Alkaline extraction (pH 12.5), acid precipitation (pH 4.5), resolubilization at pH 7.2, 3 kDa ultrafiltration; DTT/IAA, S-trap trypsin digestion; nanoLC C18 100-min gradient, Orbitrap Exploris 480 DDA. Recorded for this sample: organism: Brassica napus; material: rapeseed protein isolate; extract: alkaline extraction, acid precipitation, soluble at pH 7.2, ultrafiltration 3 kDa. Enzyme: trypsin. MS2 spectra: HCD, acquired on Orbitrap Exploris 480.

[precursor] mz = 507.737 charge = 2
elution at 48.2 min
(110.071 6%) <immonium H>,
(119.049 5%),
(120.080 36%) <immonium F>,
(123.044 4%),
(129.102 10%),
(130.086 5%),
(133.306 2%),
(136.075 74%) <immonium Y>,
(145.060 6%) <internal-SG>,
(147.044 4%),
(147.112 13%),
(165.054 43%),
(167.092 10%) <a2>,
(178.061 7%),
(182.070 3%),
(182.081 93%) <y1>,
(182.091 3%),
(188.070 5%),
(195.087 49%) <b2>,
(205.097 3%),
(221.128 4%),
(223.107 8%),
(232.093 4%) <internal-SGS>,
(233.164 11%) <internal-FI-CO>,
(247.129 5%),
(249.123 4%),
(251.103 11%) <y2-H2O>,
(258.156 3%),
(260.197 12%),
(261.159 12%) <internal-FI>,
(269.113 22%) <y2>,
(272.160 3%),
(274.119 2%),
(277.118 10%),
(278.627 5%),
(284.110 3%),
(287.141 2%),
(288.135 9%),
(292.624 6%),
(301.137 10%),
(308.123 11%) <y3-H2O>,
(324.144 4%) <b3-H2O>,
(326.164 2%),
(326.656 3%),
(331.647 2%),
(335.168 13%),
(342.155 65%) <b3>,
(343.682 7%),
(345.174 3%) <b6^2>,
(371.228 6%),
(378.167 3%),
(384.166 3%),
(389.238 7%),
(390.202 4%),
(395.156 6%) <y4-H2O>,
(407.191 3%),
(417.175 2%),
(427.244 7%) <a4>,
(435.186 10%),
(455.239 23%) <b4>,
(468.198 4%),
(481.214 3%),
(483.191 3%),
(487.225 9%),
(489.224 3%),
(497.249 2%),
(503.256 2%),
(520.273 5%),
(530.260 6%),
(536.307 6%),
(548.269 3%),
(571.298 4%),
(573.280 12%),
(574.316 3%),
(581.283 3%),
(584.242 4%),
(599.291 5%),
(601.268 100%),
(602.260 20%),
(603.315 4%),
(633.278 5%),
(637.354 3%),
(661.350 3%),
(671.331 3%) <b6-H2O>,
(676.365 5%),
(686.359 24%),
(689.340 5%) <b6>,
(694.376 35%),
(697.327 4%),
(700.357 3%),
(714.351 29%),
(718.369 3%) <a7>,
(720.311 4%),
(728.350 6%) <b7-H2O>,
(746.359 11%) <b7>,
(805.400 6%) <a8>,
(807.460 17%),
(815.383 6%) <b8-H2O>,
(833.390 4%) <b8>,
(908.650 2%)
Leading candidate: GHFIFSGSY
Assignment confidence: near certain
Modified residues: none | Chemical formula: C49H63N11O13 | Calculated mass: 1013.4607 Da | Matched intensity: 45% | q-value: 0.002 | Taxon: Brassica napus | Precursor neutral mass: 1013.459 Da | Order not shown by the fragments: G1-H2, F5-S6